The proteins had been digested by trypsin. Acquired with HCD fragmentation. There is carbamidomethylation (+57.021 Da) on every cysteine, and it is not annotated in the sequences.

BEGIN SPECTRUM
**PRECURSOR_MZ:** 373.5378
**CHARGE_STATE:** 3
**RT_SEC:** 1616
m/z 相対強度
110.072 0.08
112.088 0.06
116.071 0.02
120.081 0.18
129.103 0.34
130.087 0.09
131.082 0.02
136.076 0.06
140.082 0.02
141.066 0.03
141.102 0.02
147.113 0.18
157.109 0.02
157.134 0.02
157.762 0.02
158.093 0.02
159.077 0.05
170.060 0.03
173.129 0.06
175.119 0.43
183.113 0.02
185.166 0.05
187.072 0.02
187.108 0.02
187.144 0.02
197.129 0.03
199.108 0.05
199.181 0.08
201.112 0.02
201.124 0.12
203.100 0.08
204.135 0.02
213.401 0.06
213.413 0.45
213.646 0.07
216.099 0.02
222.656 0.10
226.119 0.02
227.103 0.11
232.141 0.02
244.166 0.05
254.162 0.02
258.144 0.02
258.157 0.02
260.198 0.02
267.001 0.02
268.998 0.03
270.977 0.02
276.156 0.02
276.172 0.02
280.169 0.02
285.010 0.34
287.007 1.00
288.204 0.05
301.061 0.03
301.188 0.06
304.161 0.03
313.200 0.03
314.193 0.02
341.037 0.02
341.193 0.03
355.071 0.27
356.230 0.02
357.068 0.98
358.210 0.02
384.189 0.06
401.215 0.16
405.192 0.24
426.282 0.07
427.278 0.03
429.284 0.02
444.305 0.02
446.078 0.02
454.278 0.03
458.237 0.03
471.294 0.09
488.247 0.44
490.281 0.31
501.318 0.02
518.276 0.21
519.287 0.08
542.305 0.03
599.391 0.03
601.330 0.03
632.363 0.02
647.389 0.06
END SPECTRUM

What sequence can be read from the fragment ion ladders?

With m/z 373.5378 and charge 3+, the precursor has a neutral mass of 1117.592 Da.

Series: y; read from: C-terminus; start: water plus a proton (19.018):
y1 175.119: +156.101 = R
y2 304.161: +129.042 = E
y3 401.215: +97.054 = P
y4 488.247: +87.032 = S
y5 601.330: +113.083 = L/I
Remainder from the last y ion to MH+: 517.27 = an unread stretch

b series, N-terminal end first, starting from the mass of a proton (1.007):
b2 258.157: +257.150 = tentatively E + K, or R + T, order unknown
b3 405.192: +147.035 = M(+15.99)
b4 518.276: +113.084 = L/I

Putting the steps together: (257.150 Da)M(ox)LLSPER. This is not a full sequence. L stands for leucine or isoleucine, which have the same mass.

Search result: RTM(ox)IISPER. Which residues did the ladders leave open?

257.150 = RT (calculated 257.149)
The whole peptide comes to 1117.591 Da, against 1117.592 measured.

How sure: 0.99
Peaks accounted for: 112.088 (imm(R-NH3)); 157.109 (y1-H2O+); 158.093 (y1-NH3+); 175.119 (y1+); 201.112 (y3++); 203.100 (b3++); 258.157 (b2+); 304.161 (y2+); 341.193 (b3-CH4SO+); 384.189 (y3-NH3+); 401.215 (y3+); 405.192 (b3+); 454.278 (b4-CH4SO+); 488.247 (y4+); 490.281 (a4+); 518.276 (b4+); 601.330 (y5+)